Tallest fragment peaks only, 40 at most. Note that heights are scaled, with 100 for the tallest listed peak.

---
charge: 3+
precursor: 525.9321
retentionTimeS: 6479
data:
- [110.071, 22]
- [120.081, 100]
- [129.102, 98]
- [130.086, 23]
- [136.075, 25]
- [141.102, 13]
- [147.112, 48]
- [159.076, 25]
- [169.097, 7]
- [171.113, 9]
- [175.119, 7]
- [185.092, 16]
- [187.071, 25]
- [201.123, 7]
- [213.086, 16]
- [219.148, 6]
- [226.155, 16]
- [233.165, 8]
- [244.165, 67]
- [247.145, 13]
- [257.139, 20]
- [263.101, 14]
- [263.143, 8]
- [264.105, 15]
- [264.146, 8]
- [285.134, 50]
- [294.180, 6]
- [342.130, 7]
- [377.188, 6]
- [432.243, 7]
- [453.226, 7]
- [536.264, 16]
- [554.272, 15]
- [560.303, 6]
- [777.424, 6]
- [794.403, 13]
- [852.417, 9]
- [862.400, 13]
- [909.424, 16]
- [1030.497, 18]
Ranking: {"HFPATIDSFQDAVK": "very strong, 99%"}
PTMs: none | From protein: Brefeldin A-inhibited guanine nucleotide-exchange protein 1 (Arfgef1, G3X9K3) | Location: 1309-1322 | Residues the ladder does not order: H1-F2, P3-A4, S8-F9, D11-V13
What each peak is: immonium H = 110.071, immonium F = 120.081, y1-H2O = 129.102, y1-NH3 = 130.086, int(PA-CO) = 141.102, y1 = 147.112, int(DA-CO) = 159.076, int(PA) = 169.097, int(AV) = 171.113, int(DA) = 187.071, a2 = 257.139, b2 = 285.134, y4 = 432.243, b4 = 453.226, b5-H2O = 536.264, b5 = 554.272, y5 = 560.303, y7 = 794.403, y8 = 909.424

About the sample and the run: Sample source (organism): Mus musculus. Whole brain lysate pretreated with GDP or GTPγS; anti-Gαo or control IgG crosslinked-bead IP; short SDS-PAGE gel plug, in-gel trypsin digestion; nanoACQUITY UPLC C18, Q Exactive Plus DDA HCD. The sample: material: whole brain lysate immunoprecipitate; treatment: anti-Gαo IP, GTPγS; dose: 100 µM nucleotide; extract: gel plug in-gel tryptic digest. Digestion of the proteins employed trypsin. Data acquired on Q Exactive Plus.